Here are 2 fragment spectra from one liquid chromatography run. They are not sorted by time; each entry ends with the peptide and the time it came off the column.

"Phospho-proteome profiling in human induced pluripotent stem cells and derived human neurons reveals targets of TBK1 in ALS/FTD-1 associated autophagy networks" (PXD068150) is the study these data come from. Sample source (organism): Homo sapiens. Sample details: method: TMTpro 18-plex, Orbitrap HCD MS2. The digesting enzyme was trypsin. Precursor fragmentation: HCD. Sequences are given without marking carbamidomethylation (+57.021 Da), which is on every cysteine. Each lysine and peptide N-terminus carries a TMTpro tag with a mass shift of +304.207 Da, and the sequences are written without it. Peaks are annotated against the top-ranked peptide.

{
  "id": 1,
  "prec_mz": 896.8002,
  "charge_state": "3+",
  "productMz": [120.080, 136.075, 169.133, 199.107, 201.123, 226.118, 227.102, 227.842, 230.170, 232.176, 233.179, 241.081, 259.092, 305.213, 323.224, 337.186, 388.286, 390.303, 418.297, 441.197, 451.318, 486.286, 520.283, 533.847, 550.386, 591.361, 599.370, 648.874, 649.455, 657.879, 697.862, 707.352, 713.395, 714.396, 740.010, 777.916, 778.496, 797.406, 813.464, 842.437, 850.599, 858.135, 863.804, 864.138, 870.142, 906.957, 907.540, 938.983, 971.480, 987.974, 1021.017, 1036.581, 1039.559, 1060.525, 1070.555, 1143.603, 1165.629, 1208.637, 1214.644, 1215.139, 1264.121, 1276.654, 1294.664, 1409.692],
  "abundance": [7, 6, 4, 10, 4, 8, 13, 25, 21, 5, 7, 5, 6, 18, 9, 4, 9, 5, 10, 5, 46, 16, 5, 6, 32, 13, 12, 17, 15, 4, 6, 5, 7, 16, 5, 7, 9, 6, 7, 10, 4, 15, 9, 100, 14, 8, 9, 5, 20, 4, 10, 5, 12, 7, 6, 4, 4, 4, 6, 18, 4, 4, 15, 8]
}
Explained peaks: 120.080 imm F, 241.081 int. EE-H2O, 259.092 int. EE, 305.213 cleaved tag, 390.303 a1, 418.297 b1, 451.318 y1, 533.847 b4-H3PO4++, 550.386 y2, 591.361 b5-H3PO4++, 648.874 b6-H3PO4++, 649.455 y3, 697.862 b6++, 713.395 b7-H3PO4++, 777.916 b8-H3PO4++, 778.496 y4, 842.437 b9-H3PO4++, 850.599 b2, 864.138 p-H3PO4+++, 906.957 b10-H3PO4++, 907.540 y5, 971.480 b11-H3PO4++, 1021.017 b12-H3PO4++, 1036.581 y6, 1070.555 b13-H3PO4++, 1165.629 y7, 1276.654 y8-H2O, 1294.664 y8, 1409.692 y9
Top hit: LKFS[Phospho]DDEEEEEVVK (confidence 99%)
tR = 160.3 min

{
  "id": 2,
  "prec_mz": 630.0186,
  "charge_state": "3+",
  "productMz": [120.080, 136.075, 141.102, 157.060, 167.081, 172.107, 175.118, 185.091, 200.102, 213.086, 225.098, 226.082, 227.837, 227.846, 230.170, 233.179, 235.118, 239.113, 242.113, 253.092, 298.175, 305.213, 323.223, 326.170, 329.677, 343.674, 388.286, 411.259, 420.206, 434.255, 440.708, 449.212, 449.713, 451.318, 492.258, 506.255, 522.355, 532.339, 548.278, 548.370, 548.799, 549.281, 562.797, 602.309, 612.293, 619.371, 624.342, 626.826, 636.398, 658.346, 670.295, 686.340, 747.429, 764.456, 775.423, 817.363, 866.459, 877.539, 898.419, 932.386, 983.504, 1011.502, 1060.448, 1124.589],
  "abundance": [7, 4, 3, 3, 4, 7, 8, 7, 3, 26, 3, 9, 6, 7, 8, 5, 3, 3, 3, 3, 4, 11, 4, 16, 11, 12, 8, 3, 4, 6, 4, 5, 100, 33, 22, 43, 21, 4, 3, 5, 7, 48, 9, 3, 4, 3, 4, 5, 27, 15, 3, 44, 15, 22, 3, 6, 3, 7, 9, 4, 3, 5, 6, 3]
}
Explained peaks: 185.091 int. PD-CO, 213.086 int. PD, 225.098 int. DH-CO, 235.118 int. HP, 253.092 int. DH, 305.213 cleaved tag, 326.170 int. PDL, 343.674 b3++, 434.255 b1, 440.708 b5-H2O++, 449.713 b5++, 451.318 y1, 506.255 b6++, 522.355 y2, 549.281 b2, 562.797 b7++, 619.371 y3-NH3, 624.342 p-NH3+++, 626.826 b8++, 636.398 y3, 658.346 a3, 686.340 b3, 747.429 y4-NH3, 764.456 y4, 877.539 y5, 898.419 b5, 983.504 a6, 1011.502 b6, 1124.589 b7
Top hit: EDHPDLIQNAK (confidence 99%)
tR = 110.3 min